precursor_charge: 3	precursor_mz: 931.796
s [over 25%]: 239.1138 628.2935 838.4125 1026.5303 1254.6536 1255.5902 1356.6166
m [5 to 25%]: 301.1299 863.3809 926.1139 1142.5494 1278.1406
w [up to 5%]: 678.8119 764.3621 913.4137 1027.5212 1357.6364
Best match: HTPYQQSALIANITPGEAHGGQAFER
How sure: low, 60%
Precursor neutral mass: 2792.366 Da
Assignments: b2 at 239.11, y12++ at 628.29, y13++ at 678.81, y7 at 764.36, b16-NH3++ at 838.41, b8 at 913.41, p-NH3+++ at 926.11, y12 at 1255.59, y24++ at 1278.14, y13 at 1356.62

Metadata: The sample was obtained from Pseudomonas putida KT2440. Conditions of this sample: strain: PaW85 (KT2440 isogenic); material: whole cells; genotype: wild type; medium: M9 glucose + casamino acids; time: mid-log phase. The proteins were cleaved with trypsin. The peptides were measured on LTQ Orbitrap XL.